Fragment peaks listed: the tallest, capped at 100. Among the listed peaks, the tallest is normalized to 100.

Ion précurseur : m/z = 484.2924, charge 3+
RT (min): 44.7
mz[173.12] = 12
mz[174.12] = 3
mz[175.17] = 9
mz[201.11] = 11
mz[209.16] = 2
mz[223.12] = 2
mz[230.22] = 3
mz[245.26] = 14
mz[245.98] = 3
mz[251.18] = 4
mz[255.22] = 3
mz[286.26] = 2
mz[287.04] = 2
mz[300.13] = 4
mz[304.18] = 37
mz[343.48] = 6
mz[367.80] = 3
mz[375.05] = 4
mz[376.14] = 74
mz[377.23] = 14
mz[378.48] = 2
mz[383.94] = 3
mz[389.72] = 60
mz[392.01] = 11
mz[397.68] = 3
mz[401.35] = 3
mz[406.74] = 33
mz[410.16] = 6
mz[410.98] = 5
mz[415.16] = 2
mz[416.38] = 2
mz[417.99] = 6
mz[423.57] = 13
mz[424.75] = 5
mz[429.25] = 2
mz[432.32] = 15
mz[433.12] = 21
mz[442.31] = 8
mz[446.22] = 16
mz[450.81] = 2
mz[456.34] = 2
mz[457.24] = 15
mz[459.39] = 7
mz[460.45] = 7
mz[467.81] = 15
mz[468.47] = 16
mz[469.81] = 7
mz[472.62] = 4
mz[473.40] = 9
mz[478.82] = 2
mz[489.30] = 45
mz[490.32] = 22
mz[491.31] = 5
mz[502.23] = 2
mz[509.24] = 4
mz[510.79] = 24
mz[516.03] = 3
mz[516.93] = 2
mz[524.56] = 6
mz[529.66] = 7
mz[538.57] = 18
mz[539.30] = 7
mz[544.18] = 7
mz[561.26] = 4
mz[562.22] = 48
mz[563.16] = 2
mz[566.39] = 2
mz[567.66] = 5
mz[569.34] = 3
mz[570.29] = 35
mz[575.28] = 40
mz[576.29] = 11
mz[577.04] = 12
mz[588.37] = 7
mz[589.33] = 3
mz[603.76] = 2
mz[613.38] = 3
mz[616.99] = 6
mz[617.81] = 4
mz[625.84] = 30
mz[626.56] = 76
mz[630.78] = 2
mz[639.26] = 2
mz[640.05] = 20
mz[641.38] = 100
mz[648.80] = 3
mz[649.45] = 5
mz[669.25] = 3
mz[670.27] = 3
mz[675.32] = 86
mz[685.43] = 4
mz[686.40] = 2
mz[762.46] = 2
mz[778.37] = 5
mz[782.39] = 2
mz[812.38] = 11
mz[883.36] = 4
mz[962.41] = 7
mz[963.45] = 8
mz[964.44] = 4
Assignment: SLVMHTPPVLK[TMT6plex] (near certain)
Mods: a TMT 6/10/11-plex tag on K11 | Monoisotopic mass: 1449.8580 Da | Mass error: -1.8 ppm | Matched intensity: 27% | Bond coverage: 9 of 10 | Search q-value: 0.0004 | From protein: Proliferation marker protein Ki-67 (MKI67, P46013) | Location: 538-548 | Taxon: Homo sapiens | Precursor neutral mass: 1449.855 Da
Fragment ions: y1 376.14; y2 489.30; y3-H2O 570.29; y9²⁺ 625.84; y7²⁺ 510.79; b10²⁺ 538.57; b8²⁺ 432.32; y1 isotope 377.23; y2²⁺ 245.26; a2 173.12; b2 201.11; y5²⁺ 392.01; y6²⁺ 442.31; y3 588.37; y4 685.43; b3 300.13; y3 isotope 589.33; b6 669.25; y4 isotope 686.40

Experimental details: Source species: Homo sapiens. Sample details: strain: HEK293T; material: cells; extract: streptavidin pull-down of biotinylated proteins; mixed conditions: BioID2 alone, BioID2-polyGP, -polyGA, -polyPA, -polyGR, -polyPR, pools. Cleaved with trypsin. Instrument = Orbitrap Fusion Lumos; fragmentation = CID. Fragment tolerance: 0.5 m/z.